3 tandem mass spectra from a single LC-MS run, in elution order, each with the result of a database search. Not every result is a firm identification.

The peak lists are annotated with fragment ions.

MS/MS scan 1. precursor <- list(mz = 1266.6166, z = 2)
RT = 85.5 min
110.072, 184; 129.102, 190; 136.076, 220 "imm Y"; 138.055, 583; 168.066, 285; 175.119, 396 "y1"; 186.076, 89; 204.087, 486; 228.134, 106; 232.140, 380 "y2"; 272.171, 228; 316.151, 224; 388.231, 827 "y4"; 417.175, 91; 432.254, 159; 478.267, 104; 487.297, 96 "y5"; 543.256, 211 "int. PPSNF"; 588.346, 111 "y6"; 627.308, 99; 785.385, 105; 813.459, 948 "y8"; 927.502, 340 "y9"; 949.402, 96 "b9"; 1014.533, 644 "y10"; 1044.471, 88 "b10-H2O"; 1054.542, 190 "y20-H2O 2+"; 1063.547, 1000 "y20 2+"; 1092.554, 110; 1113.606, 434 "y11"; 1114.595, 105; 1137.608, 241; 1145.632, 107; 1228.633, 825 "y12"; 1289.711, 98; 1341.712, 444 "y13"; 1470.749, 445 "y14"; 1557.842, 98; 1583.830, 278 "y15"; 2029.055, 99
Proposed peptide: DAYGPPSNFLEIDVSNPQTVGVGR 99%
Molecular formula: C111H170N30O38 | Precursor error: -4.2 ppm | Protein: Sorting nexin-3 (SNX3, O60493) | Observed mass: 2531.219 Da

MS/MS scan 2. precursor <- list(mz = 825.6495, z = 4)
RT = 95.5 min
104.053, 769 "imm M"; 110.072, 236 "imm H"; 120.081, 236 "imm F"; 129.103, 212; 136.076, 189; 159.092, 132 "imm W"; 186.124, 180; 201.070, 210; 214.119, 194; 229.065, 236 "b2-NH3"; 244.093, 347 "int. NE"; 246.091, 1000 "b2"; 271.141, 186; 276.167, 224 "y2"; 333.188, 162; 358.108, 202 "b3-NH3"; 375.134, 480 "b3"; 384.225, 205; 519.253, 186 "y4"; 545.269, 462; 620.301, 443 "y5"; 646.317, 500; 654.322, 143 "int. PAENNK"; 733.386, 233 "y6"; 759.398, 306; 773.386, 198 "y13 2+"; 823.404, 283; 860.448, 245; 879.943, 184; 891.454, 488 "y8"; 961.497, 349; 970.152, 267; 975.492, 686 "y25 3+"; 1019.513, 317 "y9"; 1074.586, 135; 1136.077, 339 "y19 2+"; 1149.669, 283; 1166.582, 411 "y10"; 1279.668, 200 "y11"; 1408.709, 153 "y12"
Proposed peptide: MNEPAENNKPELTWVHEIFQGTLTNETR with an M+1 precursor 65% or MNEPAEN[Deamidated]NKPELTWVHEIFQGTLTNETR 15% or MNEPAENN[Deamidated]KPELTWVHEIFQGTLTNETR 10%
Protein: Ubiquitin carboxyl-terminal hydrolase 46 (USP46, P62068) | Observed mass: 3298.569 Da (M+1 peak)

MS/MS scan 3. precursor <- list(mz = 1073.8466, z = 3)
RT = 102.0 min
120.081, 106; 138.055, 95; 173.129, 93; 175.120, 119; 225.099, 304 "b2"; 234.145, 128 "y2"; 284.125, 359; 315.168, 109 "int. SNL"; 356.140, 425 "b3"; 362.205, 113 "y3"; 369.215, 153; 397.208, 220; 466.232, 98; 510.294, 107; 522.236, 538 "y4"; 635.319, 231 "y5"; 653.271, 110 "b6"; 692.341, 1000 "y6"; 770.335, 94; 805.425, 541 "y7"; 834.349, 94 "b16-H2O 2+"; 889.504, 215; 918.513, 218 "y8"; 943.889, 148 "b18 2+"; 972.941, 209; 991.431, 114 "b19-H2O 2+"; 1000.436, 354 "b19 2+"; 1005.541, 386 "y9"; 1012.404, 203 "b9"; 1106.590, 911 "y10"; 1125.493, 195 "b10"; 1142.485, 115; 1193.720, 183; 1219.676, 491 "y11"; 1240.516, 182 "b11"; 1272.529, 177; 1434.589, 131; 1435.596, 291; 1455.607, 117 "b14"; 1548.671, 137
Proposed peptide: SHMPAETEELDGGTTESNLITSLLGLC[Carbamidomethyl]QSK with an M+1 precursor 90%
Molecular formula: C133H220N36O52S2 | Protein: FHF complex subunit HOOK-interacting protein 2B (FHIP2B, Q86V87) | Observed mass: 3218.518 Da (M+1 peak)

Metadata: The sample under study is from Homo sapiens. Sample conditions: material: bladder tissue; method: LC-MS/MS, Q Exactive HF. Acquired with HCD fragmentation.